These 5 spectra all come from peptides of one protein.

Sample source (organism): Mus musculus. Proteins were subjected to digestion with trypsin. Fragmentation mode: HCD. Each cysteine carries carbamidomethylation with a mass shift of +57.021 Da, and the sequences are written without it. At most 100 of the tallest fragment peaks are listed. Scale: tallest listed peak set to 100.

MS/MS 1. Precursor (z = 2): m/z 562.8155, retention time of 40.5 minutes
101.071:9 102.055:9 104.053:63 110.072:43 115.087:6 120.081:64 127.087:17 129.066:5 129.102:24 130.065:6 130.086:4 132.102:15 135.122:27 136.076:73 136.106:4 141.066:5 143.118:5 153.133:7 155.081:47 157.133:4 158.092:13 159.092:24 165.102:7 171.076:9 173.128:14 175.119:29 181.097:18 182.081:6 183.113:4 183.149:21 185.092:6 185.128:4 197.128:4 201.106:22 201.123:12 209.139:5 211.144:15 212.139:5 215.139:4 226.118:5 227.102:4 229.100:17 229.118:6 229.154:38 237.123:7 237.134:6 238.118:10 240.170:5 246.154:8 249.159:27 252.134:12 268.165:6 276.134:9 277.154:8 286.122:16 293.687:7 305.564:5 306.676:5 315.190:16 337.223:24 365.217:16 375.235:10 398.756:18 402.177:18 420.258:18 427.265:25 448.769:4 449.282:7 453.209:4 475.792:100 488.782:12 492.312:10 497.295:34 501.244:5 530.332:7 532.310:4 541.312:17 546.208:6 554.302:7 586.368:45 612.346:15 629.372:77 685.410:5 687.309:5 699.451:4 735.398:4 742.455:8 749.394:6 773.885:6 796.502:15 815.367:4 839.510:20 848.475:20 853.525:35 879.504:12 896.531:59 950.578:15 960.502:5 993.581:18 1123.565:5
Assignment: MPGPLPR[+0.9840]SLR, probability 90%
Identified fragments: [(104.053, "Imm-M"), (158.092, "y1-NH3"), (175.119, "y1"), (201.106, "a2"), (229.100, "b2"), (252.134, "int PGP"), (268.165, "int GPL"), (286.122, "b3"), (306.676, "y5-NH3²⁺"), (315.190, "y5²⁺"), (365.217, "int PGPL"), (375.235, "y3"), (420.258, "y7²⁺"), (448.769, "y8²⁺"), (488.782, "y9-NH3²⁺"), (497.295, "y9²⁺"), (554.302, "p-NH3²⁺"), (612.346, "y5-NH3"), (629.372, "y5"), (742.455, "y6"), (839.510, "y7"), (879.504, "y8-NH3"), (896.531, "y8"), (993.581, "y9")]

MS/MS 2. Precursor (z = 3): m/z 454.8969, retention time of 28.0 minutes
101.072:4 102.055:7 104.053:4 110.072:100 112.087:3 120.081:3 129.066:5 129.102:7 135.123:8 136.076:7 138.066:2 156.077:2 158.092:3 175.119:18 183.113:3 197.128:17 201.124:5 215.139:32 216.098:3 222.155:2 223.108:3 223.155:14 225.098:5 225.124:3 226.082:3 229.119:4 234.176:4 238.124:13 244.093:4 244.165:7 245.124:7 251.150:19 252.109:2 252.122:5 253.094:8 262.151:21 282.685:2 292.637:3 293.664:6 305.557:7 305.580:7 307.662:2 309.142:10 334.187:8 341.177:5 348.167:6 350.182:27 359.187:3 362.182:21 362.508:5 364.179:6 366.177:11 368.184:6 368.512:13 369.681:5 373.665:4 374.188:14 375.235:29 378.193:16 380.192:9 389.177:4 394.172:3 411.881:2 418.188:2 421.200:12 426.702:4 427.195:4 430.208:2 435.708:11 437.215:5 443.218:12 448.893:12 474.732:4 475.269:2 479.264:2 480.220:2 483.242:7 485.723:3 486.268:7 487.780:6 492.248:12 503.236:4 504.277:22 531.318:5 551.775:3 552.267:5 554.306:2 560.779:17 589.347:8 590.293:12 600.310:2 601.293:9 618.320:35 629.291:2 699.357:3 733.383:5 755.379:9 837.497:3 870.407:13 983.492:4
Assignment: ELHLDHNQ[+0.9840]ISR, probability 95%
Identified fragments: [(102.055, "a1"), (110.072, "Imm-H"), (112.087, "Imm-R-NH3"), (158.092, "y1-NH3"), (175.119, "y1"), (183.113, "int IS-H2O"), (201.124, "int IS"), (215.139, "a2"), (216.098, "int NQ[+0.9840]-CO"), (223.155, "int LH-CO"), (225.098, "int DH-CO"), (225.124, "b2-H2O"), (229.119, "int LD"), (244.093, "int NQ[+0.9840]"), (245.124, "y2-NH3"), (251.150, "int LH"), (252.109, "int HN"), (253.094, "int DH"), (262.151, "y2"), (362.182, "b3-H2O"), (364.179, "b6-H2O²⁺"), (366.177, "int HLD"), (369.681, "y6-NH3²⁺"), (374.188, "y9³⁺"), (375.235, "y3"), (378.193, "y6²⁺"), (380.192, "b3"), (411.881, "y10³⁺"), (421.200, "b7-H2O²⁺"), (426.702, "y7-H2O²⁺"), (427.195, "y7-NH3²⁺"), (430.208, "b7²⁺"), (435.708, "y7²⁺"), (448.893, "p-H2O³⁺"), (475.269, "b4-H2O"), (479.264, "int LHLD"), (480.220, "int LDHN"), (483.242, "y8-H2O²⁺"), (485.723, "b8-H2O²⁺"), (486.268, "y4-H2O"), (492.248, "y8²⁺"), (503.236, "int HLDH"), (504.277, "y4"), (551.775, "y9-H2O²⁺"), (552.267, "y9-NH3²⁺"), (560.779, "y9²⁺"), (590.293, "b5-H2O"), (600.310, "y5-H2O"), (601.293, "y5-NH3"), (618.320, "y5"), (755.379, "y6"), (870.407, "y7"), (983.492, "y8")]

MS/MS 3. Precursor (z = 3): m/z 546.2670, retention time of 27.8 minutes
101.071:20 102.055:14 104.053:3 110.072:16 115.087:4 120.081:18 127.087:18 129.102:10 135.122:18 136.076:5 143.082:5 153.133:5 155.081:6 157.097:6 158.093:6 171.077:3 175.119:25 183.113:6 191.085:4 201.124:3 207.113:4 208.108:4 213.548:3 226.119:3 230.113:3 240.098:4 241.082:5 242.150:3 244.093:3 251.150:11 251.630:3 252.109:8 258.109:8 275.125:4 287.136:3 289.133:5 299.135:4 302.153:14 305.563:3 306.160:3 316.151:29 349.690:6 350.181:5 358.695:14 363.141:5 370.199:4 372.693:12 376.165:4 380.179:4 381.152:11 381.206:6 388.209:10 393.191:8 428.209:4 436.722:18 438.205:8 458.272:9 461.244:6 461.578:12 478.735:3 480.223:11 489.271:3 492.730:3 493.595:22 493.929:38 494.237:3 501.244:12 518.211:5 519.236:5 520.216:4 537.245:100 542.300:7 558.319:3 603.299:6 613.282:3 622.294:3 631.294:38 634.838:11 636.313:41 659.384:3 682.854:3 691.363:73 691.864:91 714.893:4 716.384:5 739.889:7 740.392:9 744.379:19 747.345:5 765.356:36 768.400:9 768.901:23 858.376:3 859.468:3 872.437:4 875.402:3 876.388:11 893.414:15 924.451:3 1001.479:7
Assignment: LHHNEIQEVGSSMR, probability 99%
Identified fragments: [(101.071, "Imm-Q"), (102.055, "Imm-E"), (104.053, "Imm-M"), (110.072, "Imm-H"), (129.102, "int VG-CO"), (157.097, "int VG"), (158.093, "y1-NH3"), (175.119, "y1"), (230.113, "int QE-CO"), (240.098, "int QE-H2O"), (242.150, "int IQ"), (244.093, "int NE"), (251.150, "b2"), (251.630, "b4²⁺"), (252.109, "int HN"), (258.109, "int QE"), (275.125, "int HH"), (289.133, "y2-NH3"), (306.160, "y2"), (316.151, "b5²⁺"), (363.141, "int HNE-H2O"), (370.199, "b3-H2O"), (372.693, "b6²⁺"), (376.165, "y3-NH3"), (381.152, "int HNE"), (388.209, "b3"), (393.191, "y3"), (428.209, "b7-NH3²⁺"), (436.722, "b7²⁺"), (438.205, "y8-H2O²⁺"), (480.223, "y4"), (492.730, "b8-NH3²⁺"), (494.237, "int HNEI"), (501.244, "b8²⁺"), (518.211, "int HHNE"), (519.236, "y5-H2O"), (520.216, "y5-NH3"), (537.245, "y5"), (603.299, "a5"), (613.282, "b5-H2O"), (631.294, "b5"), (636.313, "y6"), (716.384, "a6"), (744.379, "b6"), (747.345, "y7-H2O"), (765.356, "y7"), (872.437, "b7"), (875.402, "y8-H2O"), (876.388, "y8-NH3"), (893.414, "y8"), (1001.479, "b8")]

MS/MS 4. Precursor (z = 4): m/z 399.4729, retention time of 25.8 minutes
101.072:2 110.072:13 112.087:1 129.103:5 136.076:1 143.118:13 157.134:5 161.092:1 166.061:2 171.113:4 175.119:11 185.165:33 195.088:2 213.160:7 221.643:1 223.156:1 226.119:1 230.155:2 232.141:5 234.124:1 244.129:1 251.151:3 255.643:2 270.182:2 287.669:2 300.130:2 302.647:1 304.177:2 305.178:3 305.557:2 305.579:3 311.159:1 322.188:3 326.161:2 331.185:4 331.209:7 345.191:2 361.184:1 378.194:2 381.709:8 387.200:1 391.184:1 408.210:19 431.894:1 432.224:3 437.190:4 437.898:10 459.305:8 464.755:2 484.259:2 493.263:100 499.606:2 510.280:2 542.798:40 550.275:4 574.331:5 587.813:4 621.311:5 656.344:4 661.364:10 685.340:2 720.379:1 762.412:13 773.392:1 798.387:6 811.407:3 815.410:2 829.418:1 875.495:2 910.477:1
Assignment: VALHGNQITSDKVGR, probability 99%
Identified fragments: [(101.072, "Imm-Q"), (110.072, "Imm-H"), (112.087, "Imm-R-NH3"), (143.118, "a2"), (171.113, "b2"), (175.119, "y1"), (221.643, "y4-NH3²⁺"), (230.155, "y4²⁺"), (232.141, "y2"), (287.669, "y5²⁺"), (300.130, "int GNQ"), (322.188, "int ALH"), (331.185, "y6²⁺"), (331.209, "y3"), (381.709, "y7²⁺"), (437.190, "int HGNQ"), (437.898, "y12³⁺"), (459.305, "y4"), (574.331, "y5"), (587.813, "y11²⁺"), (656.344, "y12²⁺"), (661.364, "y6"), (720.379, "b7"), (762.412, "y7"), (875.495, "y8")]

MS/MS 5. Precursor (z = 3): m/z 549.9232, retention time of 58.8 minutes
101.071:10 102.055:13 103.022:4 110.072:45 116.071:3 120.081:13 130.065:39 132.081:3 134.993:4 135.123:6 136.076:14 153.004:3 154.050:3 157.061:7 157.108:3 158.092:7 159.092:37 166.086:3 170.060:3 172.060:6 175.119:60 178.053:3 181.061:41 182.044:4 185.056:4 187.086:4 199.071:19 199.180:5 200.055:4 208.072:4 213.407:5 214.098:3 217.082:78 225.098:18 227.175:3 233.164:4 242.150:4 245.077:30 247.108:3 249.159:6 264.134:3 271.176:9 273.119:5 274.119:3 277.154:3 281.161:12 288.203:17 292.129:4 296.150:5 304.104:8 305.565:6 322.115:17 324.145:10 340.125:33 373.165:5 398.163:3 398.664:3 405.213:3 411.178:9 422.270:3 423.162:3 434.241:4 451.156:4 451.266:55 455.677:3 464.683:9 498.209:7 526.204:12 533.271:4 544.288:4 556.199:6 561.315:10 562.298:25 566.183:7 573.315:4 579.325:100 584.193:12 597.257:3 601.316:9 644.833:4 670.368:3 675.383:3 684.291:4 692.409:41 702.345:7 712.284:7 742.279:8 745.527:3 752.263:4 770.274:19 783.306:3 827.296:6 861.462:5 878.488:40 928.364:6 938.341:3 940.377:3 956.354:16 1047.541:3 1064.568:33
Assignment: DEDSHWWIQYLR, probability 99%
Identified fragments: [(101.071, "Imm-Q"), (102.055, "Imm-E"), (110.072, "Imm-H"), (136.076, "Imm-Y"), (157.108, "y1-H2O"), (158.092, "y1-NH3"), (159.092, "Imm-W"), (175.119, "y1"), (217.082, "a2"), (225.098, "int SH"), (242.150, "int IQ"), (245.077, "b2"), (249.159, "int YL-CO"), (264.134, "int QY-CO"), (271.176, "y2-NH3"), (277.154, "int YL"), (288.203, "y2"), (292.129, "int QY"), (296.150, "int HW-CO"), (322.115, "int DSH-H2O"), (324.145, "int HW"), (340.125, "int DSH"), (373.165, "int WW"), (405.213, "int IQY"), (411.178, "int SHW"), (434.241, "y3-NH3"), (451.266, "y3"), (526.204, "int DSHW"), (556.199, "a5"), (561.315, "y4-H2O"), (562.298, "y4-NH3"), (566.183, "b5-H2O"), (579.325, "y4"), (584.193, "b5"), (597.257, "int SHWW"), (601.316, "y8²⁺"), (644.833, "y9²⁺"), (675.383, "y5-NH3"), (692.409, "y5"), (702.345, "y10²⁺"), (742.279, "a6"), (752.263, "b6-H2O"), (770.274, "b6"), (861.462, "y6-NH3"), (878.488, "y6"), (928.364, "a7"), (938.341, "b7-H2O"), (956.354, "b7"), (1047.541, "y7-NH3"), (1064.568, "y7")]

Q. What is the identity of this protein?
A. Fibromodulin (Fmod, P50608).

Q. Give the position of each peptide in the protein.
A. DEDSHWWIQYLR (21-32), VALHGNQITSDKVGR (134-148), MPGPLPRSLR (170-179), ELHLDHNQISR (180-190), LHHNEIQEVGSSMR (207-220).

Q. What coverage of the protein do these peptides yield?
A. The coverage comes to 62 of 376 residues, or 16%.